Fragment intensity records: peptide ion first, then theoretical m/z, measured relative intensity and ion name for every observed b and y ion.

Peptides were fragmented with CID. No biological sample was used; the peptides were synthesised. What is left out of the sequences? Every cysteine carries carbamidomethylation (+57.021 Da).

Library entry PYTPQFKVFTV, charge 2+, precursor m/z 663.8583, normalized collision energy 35
- 219.134 ... 101 = y2
- 261.123 ... 281 = b2
- 362.171 ... 573 = b3
- 366.202 ... 45 = y3
- 431.727 ... 11 = b7 2+
- 459.224 ... 22 = b4
- 465.271 ... 22 = y4
- 481.261 ... 45 = b8 2+
- 483.276 ... 135 = y8 2+
- 533.800 ... 191 = y9 2+
- 554.795 ... 79 = b9 2+
- 587.282 ... 135 = b5
- 593.366 ... 112 = y5
- 605.319 ... 270 = b10 2+
- 615.332 ... 11 = y10 2+
- 734.351 ... 258 = b6
- 740.434 ... 90 = y6
- 862.446 ... 79 = b7
- 868.493 ... 22 = y7
- 961.514 ... 157 = b8
- 965.545 ... 999 = y8
- 1066.593 ... 337 = y9
- 1108.583 ... 213 = b9
- 1209.630 ... 22 = b10
- 1229.656 ... 22 = y10

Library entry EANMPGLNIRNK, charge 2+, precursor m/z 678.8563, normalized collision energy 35
- 261.156 ... 14 = y2
- 315.130 ... 185 = b3
- 407.748 ... 14 = y7 2+
- 417.257 ... 57 = y3
- 446.170 ... 57 = b4
- 456.275 ... 257 = y8 2+
- 521.795 ... 100 = y9 2+
- 530.341 ... 86 = y4
- 543.223 ... 43 = b5
- 548.782 ... 29 = b10 2+
- 578.816 ... 185 = y10 2+
- 600.245 ... 14 = b6
- 605.803 ... 43 = b11 2+
- 614.335 ... 243 = y11 2+
- 644.384 ... 114 = y5
- 713.329 ... 14 = b7
- 757.468 ... 29 = y6
- 814.489 ... 71 = y7
- 827.372 ... 14 = b8
- 911.542 ... 999 = y8
- 1042.583 ... 57 = y9
- 1096.557 ... 29 = b10
- 1210.600 ... 57 = b11
- 1227.663 ... 14 = y11

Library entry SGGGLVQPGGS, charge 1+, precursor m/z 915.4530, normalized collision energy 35
- 317.146 ... 70 = y4
- 372.188 ... 110 = b5
- 445.204 ... 220 = y5
- 471.256 ... 220 = b6
- 544.273 ... 30 = y6
- 599.315 ... 999 = b7
- 696.367 ... 40 = b8
- 714.378 ... 20 = y8
- 753.389 ... 80 = b9
- 771.400 ... 30 = y9
- 810.410 ... 310 = b10
- 828.421 ... 100 = y10

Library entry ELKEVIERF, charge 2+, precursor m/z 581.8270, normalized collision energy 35
- 243.134 ... 20 = b2
- 322.187 ... 220 = y2
- 356.716 ... 100 = b6 2+
- 371.229 ... 110 = b3
- 396.716 ... 10 = y6 2+
- 451.230 ... 310 = y3
- 460.764 ... 919 = y7 2+
- 499.287 ... 679 = b8 2+
- 500.271 ... 200 = b4
- 517.306 ... 759 = y8 2+
- 564.314 ... 999 = y4
- 599.340 ... 90 = b5
- 663.382 ... 909 = y5
- 712.424 ... 30 = b6
- 792.425 ... 939 = y6
- 841.467 ... 70 = b7
- 920.520 ... 110 = y7
- 997.568 ... 20 = b8

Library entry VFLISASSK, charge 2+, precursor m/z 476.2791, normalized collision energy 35
- 234.145 ... 20 = y2
- 247.144 ... 380 = b2
- 321.177 ... 40 = y3
- 353.211 ... 20 = y7 2+
- 360.228 ... 210 = b3
- 392.214 ... 50 = y4
- 426.745 ... 20 = y8 2+
- 560.344 ... 20 = b5
- 592.330 ... 340 = y6
- 631.381 ... 10 = b6
- 705.414 ... 999 = y7
- 852.483 ... 50 = y8

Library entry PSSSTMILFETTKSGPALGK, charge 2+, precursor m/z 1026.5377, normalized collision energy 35
- 317.218 ... 50 = y3
- 388.255 ... 40 = y4
- 460.204 ... 40 = b5
- 485.308 ... 90 = y5
- 542.330 ... 160 = y6
- 544.801 ... 30 = y11 2+
- 591.244 ... 220 = b6
- 629.362 ... 420 = y7
- 704.328 ... 270 = b7
- 712.361 ... 60 = b13 2+
- 731.419 ... 50 = y14 2+
- 755.877 ... 20 = b14 2+
- 757.457 ... 300 = y8
- 784.387 ... 30 = b15 2+
- 796.939 ... 40 = y15 2+
- 817.412 ... 260 = b8
- 832.914 ... 50 = b16 2+
- 847.463 ... 140 = y16 2+
- 858.504 ... 210 = y9
- 868.432 ... 40 = b17 2+
- 890.979 ... 130 = y17 2+
- 924.974 ... 100 = b18 2+
- 934.495 ... 130 = y18 2+
- 953.485 ... 70 = b19 2+
- 959.552 ... 549 = y10
- 964.481 ... 230 = b9
- 978.011 ... 60 = y19 2+
- 1088.595 ... 500 = y11
- 1093.523 ... 210 = b10
- 1194.571 ... 130 = b11
- 1235.663 ... 999 = y12
- 1295.619 ... 30 = b12
- 1348.747 ... 889 = y13
- 1423.714 ... 150 = b13
- 1461.831 ... 350 = y14
- 1510.746 ... 130 = b14
- 1567.767 ... 80 = b15
- 1592.872 ... 80 = y15
- 1664.820 ... 10 = b16
- 1693.919 ... 20 = y16
- 1735.857 ... 20 = b17
- 1848.941 ... 40 = b18

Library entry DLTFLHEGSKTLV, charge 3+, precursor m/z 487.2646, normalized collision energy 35
- 229.118 ... 90 = b2
- 230.660 ... 10 = y4 2+
- 330.166 ... 20 = b3
- 428.714 ... 10 = b7 2+
- 435.738 ... 20 = y8 2+
- 460.313 ... 20 = y4
- 492.280 ... 80 = y9 2+
- 565.814 ... 110 = y10 2+
- 604.366 ... 20 = y6
- 616.338 ... 999 = y11 2+
- 671.854 ... 20 = b12 2+
- 733.409 ... 10 = y7

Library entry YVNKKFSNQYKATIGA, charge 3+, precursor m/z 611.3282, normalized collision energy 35
- 260.160 ... 20 = y3
- 263.139 ... 90 = b2
- 377.182 ... 20 = b3
- 390.724 ... 30 = b6 2+
- 432.245 ... 20 = y5
- 483.256 ... 10 = y9 2+
- 491.261 ... 30 = b8 2+
- 505.277 ... 70 = b4
- 555.291 ... 80 = b9 2+
- 560.340 ... 120 = y6
- 600.306 ... 20 = y11 2+
- 633.372 ... 30 = b5
- 636.822 ... 50 = b10 2+
- 664.354 ... 100 = y12 2+
- 700.870 ... 140 = b11 2+
- 723.404 ... 190 = y7
- 728.401 ... 190 = y13 2+
- 736.388 ... 200 = b12 2+
- 780.440 ... 30 = b6
- 785.423 ... 999 = y14 2+
- 786.912 ... 440 = b13 2+
- 834.957 ... 310 = y15 2+
- 843.454 ... 699 = b14 2+
- 851.462 ... 50 = y8
- 867.472 ... 20 = b7
- 871.965 ... 230 = b15 2+
- 965.505 ... 20 = y9
- 981.515 ... 20 = b8
- 1052.537 ... 20 = y10
- 1199.605 ... 10 = y11
- 1272.637 ... 20 = b10

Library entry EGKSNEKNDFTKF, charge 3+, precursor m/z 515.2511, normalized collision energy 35
- 166.086 ... 291 = y1
- 294.181 ... 104 = y2
- 386.187 ... 83 = y6 2+
- 387.193 ... 62 = b7 2+
- 395.229 ... 104 = y3
- 444.215 ... 83 = b8 2+
- 450.235 ... 208 = y7 2+
- 501.728 ... 187 = b9 2+
- 542.297 ... 354 = y4
- 571.777 ... 104 = y9 2+
- 575.262 ... 104 = b10 2+
- 615.293 ... 354 = y10 2+
- 625.786 ... 166 = b11 2+
- 645.284 ... 62 = b6
- 657.324 ... 229 = y5
- 679.341 ... 83 = y11 2+
- 689.833 ... 999 = b12 2+
- 707.852 ... 42 = y12 2+
- 771.367 ... 312 = y6
- 773.379 ... 62 = b7

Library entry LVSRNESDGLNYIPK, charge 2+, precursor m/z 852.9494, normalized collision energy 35
- 244.166 ... 70 = y2
- 357.250 ... 30 = y3
- 456.293 ... 10 = b4
- 520.313 ... 10 = y4
- 536.275 ... 20 = b10 2+
- 568.285 ... 10 = y10 2+
- 570.336 ... 20 = b5
- 593.297 ... 80 = b11 2+
- 625.307 ... 20 = y11 2+
- 634.356 ... 20 = y5
- 674.828 ... 320 = b12 2+
- 699.378 ... 70 = b6
- 731.370 ... 30 = b13 2+
- 746.873 ... 40 = y13 2+
- 747.440 ... 20 = y6
- 779.897 ... 20 = b14 2+
- 786.410 ... 30 = b7
- 804.461 ... 310 = y7
- 901.437 ... 420 = b8
- 958.459 ... 20 = b9
- 1006.520 ... 50 = y9
- 1071.543 ... 90 = b10
- 1185.586 ... 90 = b11
- 1249.606 ... 20 = y11
- 1348.649 ... 180 = b12
- 1461.733 ... 999 = b13

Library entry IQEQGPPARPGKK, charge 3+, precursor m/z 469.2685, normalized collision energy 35
- 147.113 ... 20 = y1
- 166.618 ... 20 = y3 2+
- 242.150 ... 250 = b2
- 371.193 ... 50 = b3
- 425.767 ... 240 = y8 2+
- 429.282 ... 20 = y4
- 454.277 ... 220 = y9 2+
- 499.251 ... 20 = b4
- 518.307 ... 110 = y10 2+
- 556.273 ... 30 = b5
- 566.299 ... 20 = b11 2+
- 582.828 ... 999 = y11 2+
- 630.346 ... 110 = b12 2+
- 646.857 ... 310 = y12 2+

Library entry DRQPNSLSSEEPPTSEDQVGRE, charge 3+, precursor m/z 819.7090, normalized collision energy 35
- 304.162 ... 10 = y2
- 361.183 ... 50 = y3
- 400.194 ... 20 = b3
- 406.206 ... 10 = b7 2+
- 460.251 ... 40 = y4
- 557.760 ... 40 = b10 2+
- 559.260 ... 30 = y10 2+
- 588.310 ... 30 = y5
- 607.786 ... 999 = y11 2+
- 611.290 ... 30 = b5
- 622.281 ... 140 = b11 2+
- 670.807 ... 40 = b12 2+
- 672.307 ... 70 = y12 2+
- 698.322 ... 30 = b6
- 703.337 ... 50 = y6
- 719.334 ... 30 = b13 2+
- 736.829 ... 20 = y13 2+
- 769.858 ... 60 = b14 2+
- 811.406 ... 100 = b7
- 832.380 ... 40 = y7
- 877.895 ... 40 = b16 2+
- 880.403 ... 30 = y16 2+
- 898.438 ... 70 = b8
- 919.412 ... 50 = y8
- 923.919 ... 20 = y17 2+
- 935.409 ... 30 = b17 2+
- 985.470 ... 30 = b9
- 999.438 ... 60 = b18 2+
- 1020.459 ... 20 = y9
- 1029.467 ... 40 = y19 2+
- 1048.972 ... 150 = b19 2+
- 1077.483 ... 20 = b20 2+
- 1093.496 ... 20 = y20 2+
- 1114.512 ... 50 = b10
- 1117.512 ... 80 = y10
- 1155.533 ... 20 = b21 2+
- 1214.565 ... 230 = y11
- 1243.555 ... 400 = b11
- 1343.607 ... 20 = y12

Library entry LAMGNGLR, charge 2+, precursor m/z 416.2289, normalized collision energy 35
- 175.119 ... 60 = y1
- 185.128 ... 320 = b2
- 288.203 ... 40 = y2
- 316.169 ... 60 = b3
- 324.168 ... 360 = y6 2+
- 345.224 ... 60 = y3
- 359.687 ... 30 = y7 2+
- 373.190 ... 40 = b4
- 459.267 ... 50 = y4
- 487.233 ... 30 = b5
- 516.289 ... 360 = y5
- 647.329 ... 999 = y6
- 718.366 ... 100 = y7

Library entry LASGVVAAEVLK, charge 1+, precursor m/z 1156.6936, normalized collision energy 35
- 359.265 ... 20 = y3
- 428.250 ... 70 = b5
- 488.308 ... 140 = y4
- 527.319 ... 200 = b6
- 559.345 ... 270 = y5
- 598.356 ... 170 = b7
- 630.382 ... 360 = y6
- 669.393 ... 220 = b8
- 729.451 ... 240 = y7
- 798.436 ... 999 = b9
- 828.519 ... 50 = y8
- 885.540 ... 110 = y9
- 897.504 ... 999 = b10
- 972.572 ... 300 = y10
- 1010.588 ... 340 = b11
- 1043.609 ... 40 = y11